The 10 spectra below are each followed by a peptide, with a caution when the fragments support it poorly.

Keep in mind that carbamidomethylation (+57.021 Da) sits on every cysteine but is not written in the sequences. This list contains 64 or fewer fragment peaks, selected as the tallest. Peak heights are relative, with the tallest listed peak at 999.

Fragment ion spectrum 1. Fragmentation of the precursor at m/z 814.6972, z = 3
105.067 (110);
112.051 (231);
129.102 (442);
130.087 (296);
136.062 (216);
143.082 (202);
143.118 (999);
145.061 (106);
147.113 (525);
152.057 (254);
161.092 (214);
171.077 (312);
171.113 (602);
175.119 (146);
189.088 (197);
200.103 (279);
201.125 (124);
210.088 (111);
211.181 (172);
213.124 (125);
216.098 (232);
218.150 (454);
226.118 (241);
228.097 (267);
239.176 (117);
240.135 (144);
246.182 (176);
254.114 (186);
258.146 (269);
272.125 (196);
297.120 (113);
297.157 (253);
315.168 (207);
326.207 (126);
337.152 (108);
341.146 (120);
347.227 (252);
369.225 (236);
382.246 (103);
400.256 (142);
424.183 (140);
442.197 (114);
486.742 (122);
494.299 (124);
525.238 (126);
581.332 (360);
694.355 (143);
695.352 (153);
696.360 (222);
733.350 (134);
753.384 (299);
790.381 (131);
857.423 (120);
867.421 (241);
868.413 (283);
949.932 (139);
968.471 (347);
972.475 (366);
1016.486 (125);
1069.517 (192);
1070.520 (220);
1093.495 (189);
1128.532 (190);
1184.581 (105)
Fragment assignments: 129.10 -> y1-H2O | 130.09 -> y1-NH3 | 143.12 -> a2 | 147.11 -> y1 | 171.11 -> b2 | 201.13 -> y2-NH3 | 218.15 -> y2 | 240.14 -> b3-H2O | 254.11 -> AAE-H2O internal | 258.15 -> b3 | 272.13 -> AAE internal | 297.16 -> b4-H2O | 315.17 -> b4 | 486.74 -> y9++ | 733.35 -> y6 | 972.48 -> y9 | 1128.53 -> y11-H3PO4
Top candidate: GLSGLSQSNDASVSS(ph)PAAERDDAK
Match confidence: 0.70
Other possibilities: GLSGLSQSNDASVS(ph)SPAAERDDAK (0.10); anything else (0.20)
The doubt is over which residue is modified.

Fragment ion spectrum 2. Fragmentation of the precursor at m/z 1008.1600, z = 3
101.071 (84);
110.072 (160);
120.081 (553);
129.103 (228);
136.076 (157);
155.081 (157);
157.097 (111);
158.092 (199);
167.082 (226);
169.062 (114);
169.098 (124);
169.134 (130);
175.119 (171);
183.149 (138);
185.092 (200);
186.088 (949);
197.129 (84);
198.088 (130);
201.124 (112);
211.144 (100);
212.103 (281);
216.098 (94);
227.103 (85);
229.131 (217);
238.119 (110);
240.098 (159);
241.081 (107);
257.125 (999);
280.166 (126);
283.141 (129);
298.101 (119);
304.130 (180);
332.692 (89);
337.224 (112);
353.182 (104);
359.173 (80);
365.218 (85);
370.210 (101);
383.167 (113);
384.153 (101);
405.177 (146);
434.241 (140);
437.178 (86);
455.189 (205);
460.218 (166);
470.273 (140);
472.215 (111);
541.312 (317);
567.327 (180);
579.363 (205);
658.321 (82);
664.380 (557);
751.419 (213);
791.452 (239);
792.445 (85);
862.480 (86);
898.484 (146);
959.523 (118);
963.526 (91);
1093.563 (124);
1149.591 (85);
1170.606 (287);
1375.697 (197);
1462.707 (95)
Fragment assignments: 120.08 -> imm F | 129.10 -> y1-H2O | 136.08 -> imm Y | 155.08 -> PG internal | 157.10 -> PS-CO internal | 158.09 -> a2 | 167.08 -> PS-H2O internal | 169.06 -> b2-NH3 | 169.10 -> AP internal | 183.15 -> PL-CO internal | 185.09 -> PS internal | 186.09 -> b2 | 198.09 -> SGA-H2O internal | 201.12 -> IS internal | 211.14 -> PL internal | 216.10 -> SGA internal | 227.10 -> PE internal | 229.13 -> a3 | 240.10 -> b3-NH3 | 257.13 -> b3 | 283.14 -> GAPG internal | 353.18 -> b4-NH3 | 365.22 -> PGPL internal | 370.21 -> b4 | 579.36 -> y4 | 862.48 -> y7 | 963.53 -> y8 | 1093.56 -> y20-H3PO4++ | 1149.59 -> y10 | 1170.61 -> y22-H3PO4++ | 1375.70 -> y12 | 1462.71 -> y13
Top candidate: NAAISGAPGPLS(ph)PSFLSPEGETAPDIYRK
Match confidence: 0.45
Other possibilities: NAAISGAPGPLSPSFLS(ph)PEGETAPDIYRK (0.25); NAAISGAPGPLSPS(ph)FLSPEGETAPDIYRK (0.15)
The doubt is over which residue is modified.

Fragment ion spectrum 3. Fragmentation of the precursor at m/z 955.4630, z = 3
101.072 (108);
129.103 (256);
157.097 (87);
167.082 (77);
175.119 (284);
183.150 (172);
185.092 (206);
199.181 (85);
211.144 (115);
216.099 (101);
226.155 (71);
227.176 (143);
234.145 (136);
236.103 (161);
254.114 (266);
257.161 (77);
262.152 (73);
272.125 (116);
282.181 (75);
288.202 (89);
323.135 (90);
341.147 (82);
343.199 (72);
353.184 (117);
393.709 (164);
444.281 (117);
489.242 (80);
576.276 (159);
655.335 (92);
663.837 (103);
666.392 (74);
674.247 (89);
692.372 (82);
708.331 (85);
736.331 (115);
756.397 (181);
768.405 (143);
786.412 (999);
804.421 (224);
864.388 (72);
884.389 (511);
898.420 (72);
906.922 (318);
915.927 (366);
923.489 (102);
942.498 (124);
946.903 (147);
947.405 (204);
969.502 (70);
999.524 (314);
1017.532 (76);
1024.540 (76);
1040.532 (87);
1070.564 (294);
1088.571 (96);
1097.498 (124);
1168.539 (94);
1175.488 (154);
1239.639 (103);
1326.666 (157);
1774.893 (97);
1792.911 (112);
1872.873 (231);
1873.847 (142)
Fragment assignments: 101.07 -> imm Q | 129.10 -> GV-CO internal | 157.10 -> GV internal | 167.08 -> SP-H2O internal | 175.12 -> y1 | 183.15 -> PL-CO internal | 185.09 -> SP internal | 211.14 -> PL internal | 216.10 -> SQ internal | 226.16 -> b2 | 254.11 -> SPS-H2O internal | 262.15 -> y2 | 272.13 -> SPS internal | 282.18 -> PLA internal | 393.71 -> y8-H3PO4++ | 489.24 -> y5-H3PO4 | 576.28 -> y6-H3PO4 | 663.84 -> b12++ | 666.39 -> b6 | 674.25 -> y6 | 786.41 -> y8-H3PO4 | 884.39 -> y8 | 923.49 -> b8 | 942.50 -> y10-H3PO4 | 999.52 -> y11-H3PO4 | 1024.54 -> b9 | 1070.56 -> y12-H3PO4 | 1097.50 -> y11 | 1168.54 -> y12 | 1239.64 -> b11 | 1326.67 -> b12
Top candidate: KPLAQQQETSQSPSSVAGGVPLSGTS(ph)SR
Match confidence: 0.45
Other possibilities: KPLAQQQETSQSPSSVAGGVPLSGT(ph)SSR (0.40); KPLAQQQETSQSPSSVAGGVPLS(ph)GTSSR (0.05); KPLAQQQETSQSPSSVAGGVPLSGTSS(ph)R (0.05)
The doubt is over which residue is modified.

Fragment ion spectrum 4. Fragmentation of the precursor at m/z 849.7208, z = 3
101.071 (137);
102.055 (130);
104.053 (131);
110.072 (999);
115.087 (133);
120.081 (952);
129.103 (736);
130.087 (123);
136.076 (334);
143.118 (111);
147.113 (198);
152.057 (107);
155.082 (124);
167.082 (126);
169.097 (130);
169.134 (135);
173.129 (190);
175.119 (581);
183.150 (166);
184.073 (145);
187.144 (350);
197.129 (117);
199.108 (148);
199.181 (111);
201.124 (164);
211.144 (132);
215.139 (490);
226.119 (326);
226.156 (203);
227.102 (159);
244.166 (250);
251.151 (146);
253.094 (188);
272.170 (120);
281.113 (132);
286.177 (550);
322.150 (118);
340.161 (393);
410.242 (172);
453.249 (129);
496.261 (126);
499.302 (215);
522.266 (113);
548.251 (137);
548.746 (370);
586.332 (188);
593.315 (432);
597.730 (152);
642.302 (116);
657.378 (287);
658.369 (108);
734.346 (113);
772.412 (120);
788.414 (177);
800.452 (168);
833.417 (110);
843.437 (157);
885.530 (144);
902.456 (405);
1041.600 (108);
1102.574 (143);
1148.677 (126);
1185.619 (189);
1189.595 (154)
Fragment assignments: 101.07 -> a1 | 104.05 -> imm M | 110.07 -> imm H | 120.08 -> imm F | 175.12 -> y1 | 286.18 -> ATL internal | 322.15 -> PHS internal | 499.30 -> y4 | 586.33 -> y5 | 597.73 -> b11-NH3++ | 657.38 -> y6 | 788.41 -> y7 | 902.46 -> y8 | 1102.57 -> y10 | 1189.60 -> y11
Top candidate: QGS(ph)PHSATLHDFSSLNMASPQVR
Match confidence: 0.55
Other possibilities: QGSPHS(ph)ATLHDFSSLNMASPQVR (0.25); QGSPHSAT(ph)LHDFSSLNMASPQVR (0.10); anything else (0.10)
The doubt is over which residue is modified.

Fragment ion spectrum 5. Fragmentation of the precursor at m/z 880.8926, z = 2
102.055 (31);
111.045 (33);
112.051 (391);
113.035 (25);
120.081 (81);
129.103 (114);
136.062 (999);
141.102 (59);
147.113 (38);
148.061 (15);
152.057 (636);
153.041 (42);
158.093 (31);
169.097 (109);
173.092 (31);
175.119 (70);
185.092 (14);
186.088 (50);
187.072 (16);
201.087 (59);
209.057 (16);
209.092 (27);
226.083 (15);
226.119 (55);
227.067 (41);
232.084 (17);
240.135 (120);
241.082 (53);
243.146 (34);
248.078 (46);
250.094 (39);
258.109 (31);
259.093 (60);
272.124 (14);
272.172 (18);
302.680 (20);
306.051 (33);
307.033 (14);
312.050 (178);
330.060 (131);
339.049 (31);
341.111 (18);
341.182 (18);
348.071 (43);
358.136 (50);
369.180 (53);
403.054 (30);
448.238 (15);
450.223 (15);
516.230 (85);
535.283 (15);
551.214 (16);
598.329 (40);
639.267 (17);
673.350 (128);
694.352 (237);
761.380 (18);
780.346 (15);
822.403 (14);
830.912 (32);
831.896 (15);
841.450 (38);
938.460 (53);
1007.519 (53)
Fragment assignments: 102.06 -> imm E | 129.10 -> y1-H2O | 147.11 -> y1 | 158.09 -> a2 | 186.09 -> b2 | 226.08 -> b3-NH3 | 341.11 -> b4-NH3 | 358.14 -> b4 | 448.24 -> y4 | 639.27 -> b7-NH3 | 673.35 -> y7 | 831.90 -> parent-H3PO4++ | 841.45 -> y9 | 1007.52 -> y11-H3PO4
Top candidate: NAGDVQAPS(ph)PAPGATAEK
Match confidence: 0.90

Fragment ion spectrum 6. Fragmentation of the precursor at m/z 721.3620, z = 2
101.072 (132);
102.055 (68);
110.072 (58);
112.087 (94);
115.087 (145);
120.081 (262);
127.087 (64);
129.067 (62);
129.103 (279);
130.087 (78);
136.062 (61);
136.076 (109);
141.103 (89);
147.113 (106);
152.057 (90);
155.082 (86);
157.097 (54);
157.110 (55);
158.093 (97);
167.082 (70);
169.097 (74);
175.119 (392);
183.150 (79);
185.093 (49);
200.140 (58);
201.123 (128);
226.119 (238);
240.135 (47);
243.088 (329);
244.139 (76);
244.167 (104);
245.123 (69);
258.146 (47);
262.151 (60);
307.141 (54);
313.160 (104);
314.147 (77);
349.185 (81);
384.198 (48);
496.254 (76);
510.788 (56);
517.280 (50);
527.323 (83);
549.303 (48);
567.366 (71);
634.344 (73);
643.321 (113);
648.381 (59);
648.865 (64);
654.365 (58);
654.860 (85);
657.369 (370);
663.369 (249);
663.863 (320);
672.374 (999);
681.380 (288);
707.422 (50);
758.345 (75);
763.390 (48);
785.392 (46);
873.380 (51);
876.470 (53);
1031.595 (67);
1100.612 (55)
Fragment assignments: 101.07 -> imm Q | 112.09 -> imm R-NH3 | 157.11 -> y1-H2O | 158.09 -> y1-NH3 | 175.12 -> y1 | 244.14 -> b2 | 245.12 -> y2-NH3 | 262.15 -> y2 | 313.16 -> b3-H3PO4 | 384.20 -> b4-H3PO4 | 643.32 -> y12++ | 672.37 -> parent-H3PO4++ | 785.39 -> b8-H3PO4 | 1031.60 -> y10 | 1100.61 -> y11-H3PO4
Top candidate: RSS(ph)ASSVQILASR
Match confidence: 0.85
Other possibilities: RS(ph)SASSVQILASR (0.05)
The doubt is over which residue is modified.

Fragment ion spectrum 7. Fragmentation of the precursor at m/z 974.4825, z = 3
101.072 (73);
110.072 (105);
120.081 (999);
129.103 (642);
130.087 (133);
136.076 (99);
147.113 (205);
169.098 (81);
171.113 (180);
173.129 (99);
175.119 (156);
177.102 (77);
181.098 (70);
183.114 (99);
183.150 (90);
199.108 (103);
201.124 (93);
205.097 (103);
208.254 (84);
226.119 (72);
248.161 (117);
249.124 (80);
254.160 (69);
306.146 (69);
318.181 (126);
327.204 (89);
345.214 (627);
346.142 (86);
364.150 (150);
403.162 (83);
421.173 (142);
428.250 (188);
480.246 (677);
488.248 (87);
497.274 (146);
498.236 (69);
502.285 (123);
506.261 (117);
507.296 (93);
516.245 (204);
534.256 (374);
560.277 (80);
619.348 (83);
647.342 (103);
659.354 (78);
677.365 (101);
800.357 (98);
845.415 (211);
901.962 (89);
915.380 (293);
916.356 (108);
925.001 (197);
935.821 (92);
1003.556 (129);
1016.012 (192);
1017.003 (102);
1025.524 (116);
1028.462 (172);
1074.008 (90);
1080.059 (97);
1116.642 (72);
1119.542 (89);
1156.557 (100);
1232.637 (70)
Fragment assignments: 101.07 -> imm Q | 120.08 -> imm F | 129.10 -> y1-H2O | 130.09 -> y1-NH3 | 147.11 -> y1 | 171.11 -> b2 | 248.16 -> y2 | 306.15 -> GFT internal | 318.18 -> b3 | 327.20 -> y3-H2O | 345.21 -> y3 | 346.14 -> FTD-H2O internal | 364.15 -> FTD internal | 421.17 -> GFTD internal | 428.25 -> y4-H3PO4 | 497.27 -> PIAQS internal | 506.26 -> a5 | 507.30 -> PPIAQ internal | 516.25 -> b5-H2O | 534.26 -> b5 | 560.28 -> y10++ | 619.35 -> a6 | 647.34 -> b6 | 845.42 -> b15++ | 1074.01 -> y19++ | 1119.54 -> y10 | 1232.64 -> y11
Top candidate: LGFTDIKPTTNRDDDLPPIAQST(ph)PTK
Match confidence: 0.85
Other possibilities: anything else (0.15)

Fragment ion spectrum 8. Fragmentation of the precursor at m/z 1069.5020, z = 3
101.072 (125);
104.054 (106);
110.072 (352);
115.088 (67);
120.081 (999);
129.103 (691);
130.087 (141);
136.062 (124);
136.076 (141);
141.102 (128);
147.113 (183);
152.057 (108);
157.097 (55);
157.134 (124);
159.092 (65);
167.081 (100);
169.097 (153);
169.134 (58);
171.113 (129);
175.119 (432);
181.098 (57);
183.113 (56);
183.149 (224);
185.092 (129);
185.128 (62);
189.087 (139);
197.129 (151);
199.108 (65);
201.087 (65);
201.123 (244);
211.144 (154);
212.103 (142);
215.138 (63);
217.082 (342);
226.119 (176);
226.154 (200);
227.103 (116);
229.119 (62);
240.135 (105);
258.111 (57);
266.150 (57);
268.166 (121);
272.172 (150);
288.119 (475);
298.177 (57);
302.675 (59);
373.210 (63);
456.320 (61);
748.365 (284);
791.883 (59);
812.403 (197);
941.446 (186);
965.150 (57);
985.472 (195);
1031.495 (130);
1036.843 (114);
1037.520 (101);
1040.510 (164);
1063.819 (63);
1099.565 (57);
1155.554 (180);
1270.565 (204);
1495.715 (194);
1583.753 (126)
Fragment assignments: 104.05 -> imm M | 120.08 -> imm F | 157.10 -> SP-CO internal | 157.13 -> AI-CO internal | 167.08 -> SP-H2O internal | 175.12 -> y1 | 183.11 -> LS-H2O internal | 183.15 -> PL-CO internal | 185.09 -> SP internal | 185.13 -> AI internal | 189.09 -> a2 | 201.09 -> EA internal | 201.12 -> LS internal | 211.14 -> PL internal | 217.08 -> b2 | 226.15 -> PK internal | 229.12 -> VE internal | 288.12 -> b3 | 298.18 -> PLS internal | 748.37 -> y13++ | 791.88 -> y14++ | 812.40 -> y7 | 941.45 -> y8 | 985.47 -> b10-H3PO4 | 1036.84 -> parent-H3PO4+++ | 1040.51 -> y9 | 1063.82 -> parent-NH3+++ | 1155.55 -> y10 | 1270.57 -> y11 | 1495.72 -> y13
Top candidate: SEAIASSRNS(ph)PLSMLSPKDDVETNFAFGR
Match confidence: 0.55
Other possibilities: SEAIAS(ph)SRNSPLSMLSPKDDVETNFAFGR (0.20); SEAIASS(ph)RNSPLSMLSPKDDVETNFAFGR (0.10); anything else (0.15)
The doubt is over which residue is modified.

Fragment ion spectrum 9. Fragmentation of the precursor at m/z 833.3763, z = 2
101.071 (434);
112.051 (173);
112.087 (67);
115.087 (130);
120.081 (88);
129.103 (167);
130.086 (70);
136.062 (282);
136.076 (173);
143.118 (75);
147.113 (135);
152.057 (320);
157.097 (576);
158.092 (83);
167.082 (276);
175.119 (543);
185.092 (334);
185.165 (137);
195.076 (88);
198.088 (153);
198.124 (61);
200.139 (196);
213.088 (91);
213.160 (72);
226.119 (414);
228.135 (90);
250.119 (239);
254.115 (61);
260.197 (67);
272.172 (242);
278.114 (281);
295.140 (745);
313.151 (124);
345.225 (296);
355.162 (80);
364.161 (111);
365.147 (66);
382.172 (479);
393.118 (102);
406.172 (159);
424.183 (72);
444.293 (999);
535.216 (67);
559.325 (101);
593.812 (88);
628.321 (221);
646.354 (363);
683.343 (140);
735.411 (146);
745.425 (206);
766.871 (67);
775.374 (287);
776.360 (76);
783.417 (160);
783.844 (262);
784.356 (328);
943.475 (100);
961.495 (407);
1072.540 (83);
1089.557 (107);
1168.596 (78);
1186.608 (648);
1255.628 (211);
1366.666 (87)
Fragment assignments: 101.07 -> imm Q | 112.09 -> imm R-NH3 | 157.10 -> a2 | 158.09 -> y1-NH3 | 167.08 -> b2-H2O | 175.12 -> y1 | 185.09 -> b2 | 198.12 -> PQ-CO internal | 226.12 -> PQ internal | 295.14 -> b3-H2O | 313.15 -> b3 | 345.23 -> y3 | 355.16 -> PQE internal | 382.17 -> b4-H3PO4 | 393.12 -> PQS(ph) internal | 444.29 -> y4 | 559.33 -> y5 | 593.81 -> y11++ | 628.32 -> y12-H3PO4++ | 646.35 -> y6 | 745.43 -> y7 | 961.50 -> y9 | 1072.54 -> y10-NH3 | 1089.56 -> y10 | 1168.60 -> y11-H2O | 1186.61 -> y11 | 1255.63 -> y12-H3PO4
Top candidate: SPQS(ph)PQESVSDVGLR
Match confidence: 0.99

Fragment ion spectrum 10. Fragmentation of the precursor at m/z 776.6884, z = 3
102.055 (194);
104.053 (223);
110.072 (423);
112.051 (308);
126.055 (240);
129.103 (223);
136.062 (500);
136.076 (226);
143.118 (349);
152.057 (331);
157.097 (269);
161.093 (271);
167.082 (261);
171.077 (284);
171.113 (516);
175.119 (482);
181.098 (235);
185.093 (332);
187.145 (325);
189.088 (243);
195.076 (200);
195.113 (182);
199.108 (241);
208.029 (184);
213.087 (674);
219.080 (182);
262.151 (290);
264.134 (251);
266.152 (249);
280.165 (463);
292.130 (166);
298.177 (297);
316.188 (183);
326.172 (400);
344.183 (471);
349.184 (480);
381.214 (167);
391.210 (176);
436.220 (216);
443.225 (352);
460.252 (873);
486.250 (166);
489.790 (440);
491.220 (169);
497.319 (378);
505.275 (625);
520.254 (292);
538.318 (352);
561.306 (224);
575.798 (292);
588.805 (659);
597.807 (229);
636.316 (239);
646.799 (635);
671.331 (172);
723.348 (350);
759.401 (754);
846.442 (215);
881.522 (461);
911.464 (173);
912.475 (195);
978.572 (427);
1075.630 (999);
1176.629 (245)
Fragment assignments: 104.05 -> imm M | 161.09 -> a2 | 171.08 -> b2-H2O | 175.12 -> y1 | 189.09 -> b2 | 266.15 -> PPA internal | 280.17 -> PTV-H2O internal | 298.18 -> PTV internal | 443.23 -> y4-NH3 | 460.25 -> y4 | 561.31 -> y5 | 597.81 -> y12-H3PO4++ | 646.80 -> y12++ | 759.40 -> y7 | 846.44 -> y8
Top candidate: TSSGMSPTVTSPPAT(ph)SPTTPSTR
Match confidence: 0.45
Other possibilities: TSSGMSPTVTSPPATS(ph)PTTPSTR (0.35); anything else (0.20)
The doubt is over which residue is modified.

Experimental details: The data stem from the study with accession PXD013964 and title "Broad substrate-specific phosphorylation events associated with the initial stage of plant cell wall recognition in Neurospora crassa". Sample organism: Neurospora crassa. Proteins were digested with trypsin. For these measurements the instrument was Q Exactive.